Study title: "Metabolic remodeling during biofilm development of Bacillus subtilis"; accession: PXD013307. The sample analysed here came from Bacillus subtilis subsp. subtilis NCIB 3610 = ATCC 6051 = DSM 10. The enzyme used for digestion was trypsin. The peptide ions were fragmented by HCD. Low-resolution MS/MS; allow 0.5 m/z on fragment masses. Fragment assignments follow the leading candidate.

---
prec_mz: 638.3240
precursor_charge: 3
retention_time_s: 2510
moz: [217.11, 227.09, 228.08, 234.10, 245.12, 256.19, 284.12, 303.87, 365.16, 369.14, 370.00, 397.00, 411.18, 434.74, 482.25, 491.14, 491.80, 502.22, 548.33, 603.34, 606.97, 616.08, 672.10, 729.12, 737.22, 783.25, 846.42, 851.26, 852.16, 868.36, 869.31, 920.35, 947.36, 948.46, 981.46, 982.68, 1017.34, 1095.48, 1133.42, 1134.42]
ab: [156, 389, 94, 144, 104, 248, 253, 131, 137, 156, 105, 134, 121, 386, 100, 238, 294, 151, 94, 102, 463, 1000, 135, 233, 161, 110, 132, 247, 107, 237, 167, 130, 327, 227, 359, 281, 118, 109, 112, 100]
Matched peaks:
783.25 → y6
920.35 → y7
851.26 → y14^2
256.19 → y2-18
548.33 → y4-17
Possible sequences: {"LVSTDNSLYHFAYQVR": "toss-up"}
Measured neutral mass: 1911.950 Da